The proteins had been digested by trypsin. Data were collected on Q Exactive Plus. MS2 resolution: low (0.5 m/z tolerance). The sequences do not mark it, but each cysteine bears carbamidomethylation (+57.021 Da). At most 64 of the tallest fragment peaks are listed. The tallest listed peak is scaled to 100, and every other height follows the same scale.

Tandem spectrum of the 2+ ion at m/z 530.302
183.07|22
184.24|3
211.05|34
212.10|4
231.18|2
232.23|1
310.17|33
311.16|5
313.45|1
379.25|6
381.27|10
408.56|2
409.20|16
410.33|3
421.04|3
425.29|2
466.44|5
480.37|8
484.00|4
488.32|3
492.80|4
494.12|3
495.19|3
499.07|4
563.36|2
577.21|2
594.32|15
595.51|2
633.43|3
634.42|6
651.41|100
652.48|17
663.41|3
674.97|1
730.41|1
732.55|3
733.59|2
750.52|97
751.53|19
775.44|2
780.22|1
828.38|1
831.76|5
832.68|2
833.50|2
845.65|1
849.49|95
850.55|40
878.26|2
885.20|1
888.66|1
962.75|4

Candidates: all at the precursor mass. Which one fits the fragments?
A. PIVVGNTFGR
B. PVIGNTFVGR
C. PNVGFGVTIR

A, that is, PIVVGNTFGR.

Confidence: high, 99%
Peak labels: 183.07 = a2, 211.05 = b2, 310.17 = b3, 379.25 = y3, 381.27 = a4, 409.20 = b4, 410.33 = b4 M+1, 466.44 = b5, 480.37 = y4, 594.32 = y5, 595.51 = y5 M+1, 633.43 = y6-H2O, 634.42 = y6-NH3, 651.41 = y6, 652.48 = y6 M+1, 663.41 = b7-H2O, 732.55 = y7-H2O, 750.52 = y7, 751.53 = y7 M+1, 849.49 = y8, 850.55 = y8 M+1, 962.75 = y9